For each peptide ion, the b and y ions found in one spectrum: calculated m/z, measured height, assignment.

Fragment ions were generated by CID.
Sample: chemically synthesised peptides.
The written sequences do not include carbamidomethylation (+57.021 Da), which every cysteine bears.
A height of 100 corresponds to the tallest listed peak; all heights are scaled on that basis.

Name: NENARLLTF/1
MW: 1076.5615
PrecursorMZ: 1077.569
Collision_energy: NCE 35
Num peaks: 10
358.136 3 b3
429.173 7 b4
585.274 34 b5
649.403 7 y5
698.358 10 b6
720.440 13 y6
811.442 14 b7
834.483 100 y7
912.490 28 b8
963.526 5 y8

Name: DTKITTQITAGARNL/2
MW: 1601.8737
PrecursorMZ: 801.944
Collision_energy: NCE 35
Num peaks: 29
345.177 5 b3
402.246 10 y3
408.240 1 y8^2+
458.261 23 b4
473.283 5 y4
530.305 26 y5
537.295 1 b10^2+
559.309 7 b5
573.317 1 y11^2+
601.342 27 y6
629.859 3 y12^2+
660.356 6 b6
679.375 23 b13^2+
693.907 33 y13^2+
702.389 55 y7
736.397 37 b14^2+
744.431 100 y14^2+
788.415 5 b7
815.473 32 y8
901.499 12 b8
943.532 27 y9
1002.547 7 b9
1044.580 37 y10
1073.584 9 b10
1130.605 3 b11
1145.627 97 y11
1201.642 7 b12
1258.711 31 y12
1357.743 1 b13

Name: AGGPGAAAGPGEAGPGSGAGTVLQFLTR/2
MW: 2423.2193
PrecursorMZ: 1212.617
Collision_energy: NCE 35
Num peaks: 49
389.251 5 y3
411.199 7 b6
482.236 10 b7
536.319 25 y4
553.273 14 b8
610.294 7 b9
664.378 23 y5
707.347 1 b10
730.896 2 y15^2+
764.369 3 b11
766.415 2 y16^2+
777.462 45 y6
876.530 24 y7
893.411 18 b12
907.973 7 y19^2+
936.484 34 y20^2+
964.448 31 b13
972.003 22 y21^2+
977.578 9 y8
1007.521 23 y22^2+
1021.470 20 b14
1034.599 37 y9
1043.040 5 y23^2+
1071.551 3 y24^2+
1105.636 11 y10
1118.522 2 b15
1120.077 63 y25^2+
1148.588 84 y26^2+
1162.658 36 y11
1175.544 6 b16
1177.098 6 y27^2+
1249.690 15 y12
1262.576 9 b17
1306.711 5 y13
1319.597 5 b18
1390.635 15 b19
1403.764 66 y14
1447.656 3 b20
1460.786 100 y15
1531.823 66 y16
1548.704 4 b21
1647.772 13 b22
1660.865 11 y17
1717.887 5 y18
1760.856 13 b23
1814.940 54 y19
1871.961 72 y20
1888.915 9 b24
1942.998 32 y21

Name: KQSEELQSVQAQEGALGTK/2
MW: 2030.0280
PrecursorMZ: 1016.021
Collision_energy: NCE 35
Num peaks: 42
305.182 4 y3
344.193 3 b3
418.266 9 y4
473.235 6 b4
489.303 7 y5
515.264 6 b9^2+
546.325 38 y6
551.299 6 y11^2+
602.278 9 b5
614.812 4 b11^2+
675.367 14 y7
678.841 3 b12^2+
715.362 22 b6
743.363 3 b13^2+
771.873 10 b14^2+
803.426 28 y8
807.392 6 b15^2+
843.421 30 b7
844.429 17 y16^2+
863.934 7 b16^2+
874.463 43 y9
887.945 12 y17^2+
892.445 4 b17^2+
930.453 28 b8
942.969 17 b18^2+
951.974 30 y18^2+
1002.521 64 y10
1029.521 28 b9
1101.590 25 y11
1157.580 26 b10
1188.622 100 y12
1228.617 26 b11
1316.680 41 y13
1356.675 14 b12
1429.765 29 y14
1485.718 23 b13
1542.740 6 b14
1558.807 13 y15
1613.777 13 b15
1687.850 6 y16
1726.861 29 b16
1774.882 17 y17

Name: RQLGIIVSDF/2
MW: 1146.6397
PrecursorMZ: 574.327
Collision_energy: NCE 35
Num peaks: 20
166.086 9 y1
281.113 20 y2
285.167 3 b2
341.224 4 b6^2+
368.145 42 y3
390.758 27 b7^2+
398.251 7 b3
434.274 5 b8^2+
455.272 3 b4
467.214 47 y4
491.788 45 b9^2+
568.357 46 b5
580.298 4 y5
681.441 80 b6
693.382 1 y6
750.403 4 y7
780.509 100 b7
863.487 3 y8
867.541 26 b8
982.568 23 b9